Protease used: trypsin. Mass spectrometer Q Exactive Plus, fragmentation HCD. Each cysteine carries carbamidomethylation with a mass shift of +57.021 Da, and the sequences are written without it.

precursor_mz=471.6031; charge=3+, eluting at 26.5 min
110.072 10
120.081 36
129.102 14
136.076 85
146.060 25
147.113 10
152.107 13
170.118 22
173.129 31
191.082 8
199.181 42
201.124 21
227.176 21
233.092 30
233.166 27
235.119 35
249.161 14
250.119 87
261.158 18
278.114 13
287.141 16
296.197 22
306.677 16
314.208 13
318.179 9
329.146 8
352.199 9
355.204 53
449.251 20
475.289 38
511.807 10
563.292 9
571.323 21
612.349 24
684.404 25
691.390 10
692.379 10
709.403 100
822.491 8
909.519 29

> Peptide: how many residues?
Number of residues: 11.

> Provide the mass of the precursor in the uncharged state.
1411.787 Da [(m/z − 1.00728) × 3].

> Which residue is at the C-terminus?
Lysine, written K.

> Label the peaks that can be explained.
147.11 -> y(1) +K; 261.16 -> y(2) +N; 475.29 -> y(3) +K[hydroxyisobutyryl]; 612.35 -> y(4) +H; 306.68 -> y(4)++; 709.40 -> y(5) +P; 355.20 -> y(5)++; 822.49 -> y(6) +L; 909.52 -> y(7) +S; 511.81 -> y(8)++ +L; 278.11 -> b(2) +NY; 129.10 -> y(1)-H2O; 692.38 -> y(5)-NH3; 250.12 -> a(2); 173.13 -> int. LS-CO; 199.18 -> int. LL-CO; 201.12 -> int. LS; 227.18 -> int. LL; 235.12 -> int. PH; 296.20 -> int. LLS-H2O; 314.21 -> int. LLS; 352.20 -> int. HK[hydroxyisobutyryl]; 449.25 -> int. PHK[hydroxyisobutyryl]; 563.29 -> int. PHK[hydroxyisobutyryl]N; 110.07 -> H immonium; 136.08 -> Y immonium

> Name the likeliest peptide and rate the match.
NYLLSLPHK[hydroxyisobutyryl]NK (good)

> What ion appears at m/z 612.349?
The peak at m/z 612.349 is assigned to y(4), which represents the last 4 residues (HKNK), charge 1+.

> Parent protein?
Mitogen-activated protein kinase 1 (Mapk1, P63085), residues 260 to 270.